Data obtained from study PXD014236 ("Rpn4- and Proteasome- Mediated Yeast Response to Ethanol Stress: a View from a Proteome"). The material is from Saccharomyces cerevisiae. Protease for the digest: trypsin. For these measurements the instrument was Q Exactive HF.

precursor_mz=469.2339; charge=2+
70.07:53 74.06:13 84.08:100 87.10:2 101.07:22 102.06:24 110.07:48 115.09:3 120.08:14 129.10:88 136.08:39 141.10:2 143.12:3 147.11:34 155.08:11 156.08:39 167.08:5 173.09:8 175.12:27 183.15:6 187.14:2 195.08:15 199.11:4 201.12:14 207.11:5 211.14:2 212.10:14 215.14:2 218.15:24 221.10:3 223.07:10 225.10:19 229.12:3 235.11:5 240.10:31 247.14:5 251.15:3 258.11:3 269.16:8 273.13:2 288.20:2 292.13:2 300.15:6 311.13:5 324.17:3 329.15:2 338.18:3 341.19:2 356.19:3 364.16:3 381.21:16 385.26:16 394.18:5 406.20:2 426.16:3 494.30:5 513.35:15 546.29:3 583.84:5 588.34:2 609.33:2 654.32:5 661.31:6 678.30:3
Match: EQADIYAK
Confidence: 99%
PTMs: none
Molecular formula: C41H64N10O15
Calculated mass: 936.4553 Da
Explained intensity: 50%
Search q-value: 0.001
Neutral mass: 936.453 Da
Fragment ions: y1 147.11, y2 218.15, y3 381.21, y4 494.30, y5 609.33, b2 258.11, b3 329.15, y1-H2O 129.10, y2-NH3 201.12, b2-H2O 240.10, b3-H2O 311.13, b4-H2O 426.16, a1 102.06, internal ADI 300.15, immonium K-NH3 84.08, immonium Q 101.07, immonium Y 136.08